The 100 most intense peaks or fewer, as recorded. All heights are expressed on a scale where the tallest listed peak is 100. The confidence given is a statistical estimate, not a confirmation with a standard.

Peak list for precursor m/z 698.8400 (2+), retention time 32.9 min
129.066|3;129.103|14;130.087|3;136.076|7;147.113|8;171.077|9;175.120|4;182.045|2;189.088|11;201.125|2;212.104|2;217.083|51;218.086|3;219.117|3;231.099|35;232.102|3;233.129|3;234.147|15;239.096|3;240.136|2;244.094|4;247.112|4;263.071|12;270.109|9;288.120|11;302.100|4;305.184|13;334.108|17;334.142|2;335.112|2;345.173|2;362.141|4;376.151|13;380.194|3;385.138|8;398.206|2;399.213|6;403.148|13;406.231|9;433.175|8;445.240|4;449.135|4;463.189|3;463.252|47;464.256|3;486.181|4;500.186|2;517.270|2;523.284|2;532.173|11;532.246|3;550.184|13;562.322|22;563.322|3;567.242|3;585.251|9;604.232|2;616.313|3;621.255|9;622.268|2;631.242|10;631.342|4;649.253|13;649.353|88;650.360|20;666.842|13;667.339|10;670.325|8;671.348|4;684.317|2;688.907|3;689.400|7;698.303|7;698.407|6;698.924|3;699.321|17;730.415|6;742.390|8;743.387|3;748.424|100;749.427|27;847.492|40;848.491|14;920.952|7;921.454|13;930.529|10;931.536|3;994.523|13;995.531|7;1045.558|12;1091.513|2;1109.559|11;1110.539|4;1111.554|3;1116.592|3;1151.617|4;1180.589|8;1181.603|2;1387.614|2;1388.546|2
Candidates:
* TDADM[Oxidation]VVSVGTASK 99%
Calculated monoisotopic mass: 1395.6552 Da | Explained intensity: 76% | Cleavages seen: 12 of 13 | Order not fixed by the main ion series: T1-D2
Ions assigned:
- y8, 748.424
- y7, 649.353
- b2, 217.083
- y5, 463.252
- y9, 847.492
- y8 13C, 749.427
- y6, 562.322
- y7 13C, 650.360
- internal ADM[Oxidation], 334.108
- y2, 234.147
- y1-18, 129.103
- y9 13C, 848.491
- b4, 403.148
- b6, 649.253
- y10, 994.523
- y3, 305.184
- b5, 550.184
- p-64(2+), 666.842
- y11-64, 1045.558
- internal DM[Oxidation], 263.071
- b5-18, 532.173
- a2, 189.088
- b3, 288.120
- y11, 1109.559
- b6-18, 631.242
- p-64(2+) 13C, 667.339
- y10-64, 930.529
- b3-18, 270.109
- y4, 406.231
- a6, 621.255
- b6-64, 585.251
- b4-18, 385.138
- y1, 147.113
- y12, 1180.589
- internal ADM[Oxidation]V, 433.175
- y10 13C, 995.531
- y8-18, 730.415
- internal DM[Oxidation]V, 362.141
- internal M[Oxidation]V, 247.112
- b5-64, 486.181
- y7-18, 631.342
- internal DADM[Oxidation], 449.135
- y5-18, 445.240
- internal DAD, 302.100
- y12-64, 1116.592
- y1-17, 130.087
- y6 13C, 563.322
- y5 13C, 464.256
- y10-64 13C, 931.536
- internal M[Oxidation]V-28, 219.117
- b2 13C, 218.086
- y12 13C, 1181.603
- internal ADM[Oxidation] 13C, 335.112

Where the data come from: Species of origin: Homo sapiens. Fragmented by HCD.